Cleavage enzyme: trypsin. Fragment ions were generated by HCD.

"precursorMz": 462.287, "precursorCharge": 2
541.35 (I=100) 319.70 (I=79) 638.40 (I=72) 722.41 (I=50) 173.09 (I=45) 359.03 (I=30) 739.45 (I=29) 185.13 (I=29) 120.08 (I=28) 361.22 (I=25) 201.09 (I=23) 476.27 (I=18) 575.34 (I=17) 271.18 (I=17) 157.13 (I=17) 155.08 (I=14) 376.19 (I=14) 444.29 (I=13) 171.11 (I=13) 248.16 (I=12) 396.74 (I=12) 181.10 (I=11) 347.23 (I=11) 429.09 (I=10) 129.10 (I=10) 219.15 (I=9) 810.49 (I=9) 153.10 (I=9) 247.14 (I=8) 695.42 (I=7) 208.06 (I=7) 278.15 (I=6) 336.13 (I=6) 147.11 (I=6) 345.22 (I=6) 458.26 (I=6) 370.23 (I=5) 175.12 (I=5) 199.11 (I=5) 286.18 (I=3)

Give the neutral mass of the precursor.
Mass (neutral) 922.559 Da, computed as (m/z − 1.00728) × 2.

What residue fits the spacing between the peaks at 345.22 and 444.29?
The residue matching the gap of 99.07 is valine (V), residue mass 99.07.

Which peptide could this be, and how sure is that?
LATPPVVAR (0.99)

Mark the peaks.
  155.08 internal-AT-18
  157.13 a2
  171.11 internal-VA
  173.09 internal-AT
  175.12 y1
  181.10 internal-TP-18
  185.13 b2
  199.11 internal-TP
  271.18 y5(2+)
  286.18 b3
  319.70 y6(2+)
  345.22 y3
  361.22 y7-18(2+)
  370.23 y7(2+)
  396.74 y8-18(2+)
  444.29 y4
  541.35 y5
  638.40 y6
  739.45 y7
  810.49 y8

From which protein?
Paired box protein Pax-4 (PAX4, O43316), residues 79 to 87.

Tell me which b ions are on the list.
b2 and b3.